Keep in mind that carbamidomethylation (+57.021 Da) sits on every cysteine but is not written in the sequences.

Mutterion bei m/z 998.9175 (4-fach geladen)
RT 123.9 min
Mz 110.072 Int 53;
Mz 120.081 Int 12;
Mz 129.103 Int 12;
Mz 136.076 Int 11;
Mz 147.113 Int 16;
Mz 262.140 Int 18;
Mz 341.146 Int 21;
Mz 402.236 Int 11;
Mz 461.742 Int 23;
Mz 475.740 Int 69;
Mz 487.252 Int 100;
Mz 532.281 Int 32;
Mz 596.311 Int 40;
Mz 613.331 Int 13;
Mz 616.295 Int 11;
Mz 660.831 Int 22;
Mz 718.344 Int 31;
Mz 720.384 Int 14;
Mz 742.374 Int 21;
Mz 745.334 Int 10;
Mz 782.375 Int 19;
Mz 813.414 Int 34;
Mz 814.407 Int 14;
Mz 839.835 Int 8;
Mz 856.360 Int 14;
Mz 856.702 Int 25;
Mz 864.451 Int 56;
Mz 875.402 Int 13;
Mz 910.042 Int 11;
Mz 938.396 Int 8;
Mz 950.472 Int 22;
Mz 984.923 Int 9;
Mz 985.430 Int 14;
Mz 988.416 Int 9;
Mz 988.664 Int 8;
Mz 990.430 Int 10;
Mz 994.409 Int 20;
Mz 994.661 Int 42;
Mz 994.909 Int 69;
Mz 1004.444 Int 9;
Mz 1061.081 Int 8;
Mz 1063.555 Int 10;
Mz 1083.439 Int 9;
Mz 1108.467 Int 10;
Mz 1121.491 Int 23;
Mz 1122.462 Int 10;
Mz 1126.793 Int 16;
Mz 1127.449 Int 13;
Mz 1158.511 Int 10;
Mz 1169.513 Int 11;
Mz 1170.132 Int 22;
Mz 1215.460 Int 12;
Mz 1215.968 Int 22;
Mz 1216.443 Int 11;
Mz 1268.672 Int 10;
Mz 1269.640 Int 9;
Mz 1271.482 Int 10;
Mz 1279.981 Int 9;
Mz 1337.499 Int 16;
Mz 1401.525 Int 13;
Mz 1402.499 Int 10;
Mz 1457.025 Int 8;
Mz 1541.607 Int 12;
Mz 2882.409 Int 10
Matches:
1. LLRDDEAHLQEDQGEEECFHDCSASFEEEPGADK: confident, 99%
Formula: C164H242N46O67S2
Monoisotopic mass: 3991.6385 Da
Error: +0.6 ppm
Share of listed intensity explained: 68%
Cleavages seen: 19 of 33
Neutral mass: 3991.641 Da
Annotated peaks: 110.072 (immonium H), 120.081 (immonium F), 129.103 (y1-H2O), 147.113 (y1), 262.140 (y2), 341.146 (internal-PGAD), 475.740 (b8^2), 487.252 (y5), 532.281 (b9^2), 596.311 (b10^2), 613.331 (b5), 616.295 (y6), 660.831 (b11^2), 718.344 (b12^2), 742.374 (b6), 745.334 (y7), 782.375 (b13^2), 813.414 (b7), 839.835 (y15^2), 856.360 (b21^3), 856.702 (b21^3 isotope), 875.402 (b15^2), 950.472 (b8), 994.409 (precursor-H2O^4), 994.661 (precursor-NH3^4), 994.909 (precursor-NH3^4 isotope), 1004.444 (b17^2), 1063.555 (b9), 1083.439 (b27^3), 1127.449 (y29^3), 1215.460 (y21^2), 1215.968 (y21^2 isotope), 1401.525 (y24^2), 1541.607 (y14)

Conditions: Derived from Homo sapiens. Fragmentation | HCD.